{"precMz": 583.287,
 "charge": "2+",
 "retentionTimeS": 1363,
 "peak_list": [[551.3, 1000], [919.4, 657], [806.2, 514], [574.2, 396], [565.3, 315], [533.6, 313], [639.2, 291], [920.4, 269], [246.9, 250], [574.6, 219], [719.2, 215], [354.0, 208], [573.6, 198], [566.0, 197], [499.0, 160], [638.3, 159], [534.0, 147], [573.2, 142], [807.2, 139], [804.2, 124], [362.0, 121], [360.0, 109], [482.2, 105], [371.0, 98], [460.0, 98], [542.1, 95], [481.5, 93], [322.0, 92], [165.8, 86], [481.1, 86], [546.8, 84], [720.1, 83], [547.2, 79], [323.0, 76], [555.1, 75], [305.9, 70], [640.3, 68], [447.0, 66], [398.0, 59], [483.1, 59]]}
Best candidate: VM(+15.99)ISGYHGTGK
Confidence in the match: confident, 99%
PTMs: oxidation on M2
Chemical formula: C50H80N14O16S
Stretches of unproven order: G5-Y6, G8-T9, G10-K11
Labelled peaks:
246.9	b(2)
360.0	b(3)
362.0	y(4)
447.0	b(4)
460.0	y(9)++
481.1	y(5)-H2O
481.5	b(9)++
499.0	y(5)
533.6	y(10)++
574.2	prec-H2O++
719.2	y(7)
720.1	y(7) isotope
804.2	b(7)
806.2	y(8)
807.2	y(8) isotope
919.4	y(9)
920.4	y(9) isotope

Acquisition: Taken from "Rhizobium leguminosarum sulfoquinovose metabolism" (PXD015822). The biological source of the sample is Rhizobium cf. leguminosarum. Sample conditions: material: whole cell lysate; treatment: sulfoquinovose. Digestion enzyme: trypsin. Instrument: LTQ Orbitrap Elite, CID. Fragment masses are of low resolution, good to about 0.5 m/z.